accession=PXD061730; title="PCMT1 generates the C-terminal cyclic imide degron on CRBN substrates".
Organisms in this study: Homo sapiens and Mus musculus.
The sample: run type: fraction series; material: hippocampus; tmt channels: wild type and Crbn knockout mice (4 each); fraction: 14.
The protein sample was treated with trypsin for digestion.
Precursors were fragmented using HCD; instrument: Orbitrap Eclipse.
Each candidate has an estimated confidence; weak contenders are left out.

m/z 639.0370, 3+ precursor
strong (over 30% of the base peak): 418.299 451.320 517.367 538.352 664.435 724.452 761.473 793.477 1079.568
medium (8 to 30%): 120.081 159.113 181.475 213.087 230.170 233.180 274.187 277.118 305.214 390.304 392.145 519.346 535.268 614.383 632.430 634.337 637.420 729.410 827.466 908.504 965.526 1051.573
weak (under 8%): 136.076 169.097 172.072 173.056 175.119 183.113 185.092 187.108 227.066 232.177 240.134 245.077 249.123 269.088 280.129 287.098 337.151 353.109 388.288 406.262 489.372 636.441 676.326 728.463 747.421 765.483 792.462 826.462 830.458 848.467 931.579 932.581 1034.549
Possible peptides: {"[TMTpro]-TLLELGASPDYK[TMTpro]": "firm"}
Modified residues: a TMTpro tag on the N-terminus and a TMTpro tag on K12 | Formula: C75[13C]14H145N15[15N]4O26 | Precursor error: -3.5 ppm | Cleavages seen: 9 of 11 | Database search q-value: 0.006 | Neutral mass: 1914.089 Da
Ion assignments: 451.320 y1, 614.383 y2, 729.410 y3, 826.462 y4, 406.262 b1, 519.346 b2, 632.430 b3, 761.473 b4, 931.579 b6, 136.076 immonium Y, 305.214 intact tag